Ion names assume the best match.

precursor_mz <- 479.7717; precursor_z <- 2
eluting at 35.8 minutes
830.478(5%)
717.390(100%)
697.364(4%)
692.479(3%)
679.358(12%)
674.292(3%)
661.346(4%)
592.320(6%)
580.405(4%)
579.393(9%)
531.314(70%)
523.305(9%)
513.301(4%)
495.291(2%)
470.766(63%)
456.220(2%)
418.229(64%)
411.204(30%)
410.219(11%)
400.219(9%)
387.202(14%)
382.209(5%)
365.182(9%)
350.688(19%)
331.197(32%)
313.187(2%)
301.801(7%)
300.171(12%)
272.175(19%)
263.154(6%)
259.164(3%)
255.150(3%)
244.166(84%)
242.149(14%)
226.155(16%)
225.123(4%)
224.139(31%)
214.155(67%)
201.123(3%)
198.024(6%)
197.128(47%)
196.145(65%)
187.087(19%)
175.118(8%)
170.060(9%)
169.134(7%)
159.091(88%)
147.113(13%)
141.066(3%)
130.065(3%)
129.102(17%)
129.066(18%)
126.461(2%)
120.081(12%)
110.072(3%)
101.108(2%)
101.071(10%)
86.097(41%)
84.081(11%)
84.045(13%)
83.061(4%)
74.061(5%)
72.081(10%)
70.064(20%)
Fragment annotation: y1+ at 147.113 | y2+ at 244.166 | y3+ at 331.197 | y4+ at 418.229 | y5+ at 531.314 | y6+ at 717.390 | y7+ at 830.478 | b2+ at 242.149 | y1-H2O+ at 129.102 | y2-H2O+ at 226.155 | y3-H2O+ at 313.187 | y4-H2O+ at 400.219 | y5-H2O+ at 513.301 | y6-NH3++ at 350.688 | b2-H2O+ at 224.139 | b2-NH3+ at 225.123 | b3-H2O+ at 410.219 | b3-NH3+ at 411.204 | b4-H2O+ at 523.305 | b6-H2O+ at 697.364 | a1+ at 101.071 | a2+ at 214.155 | precursor-H2O++ at 470.766 | int LS at 201.123 | int IW-CO at 272.175 | int IW at 300.171 | int WLS at 387.202 | imm. P at 70.064 | imm. Q-NH3 at 84.045 | imm. K-NH3 at 84.081 | imm. L/I at 86.097 | imm. K at 101.108 | imm. W at 159.091
Candidate: QIWLSSPK
Est. probability: 0.99
Alternatives: nothing close
Modifications: none; Chemical formula: C45H71N11O12; Calculated mass: 957.5284 Da; Cleavages seen: 7 of 7; From protein: ferroxidase (SMACR_08169, A0A8S8ZNX5); Position in protein: 139-146; Precursor neutral mass: 957.529 Da; Residues the ladder does not order: none

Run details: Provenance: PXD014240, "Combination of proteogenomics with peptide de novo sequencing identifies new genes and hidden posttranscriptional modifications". The sample was prepared from Sordaria macrospora. The sample: strain: R19027 (wild type); genotype: wild type; genome: PRJNA391581; material: mycelium; time: 7 days; medium: BMM liquid medium; method: trypsin digestion, pH 8. The proteins underwent trypsin digestion.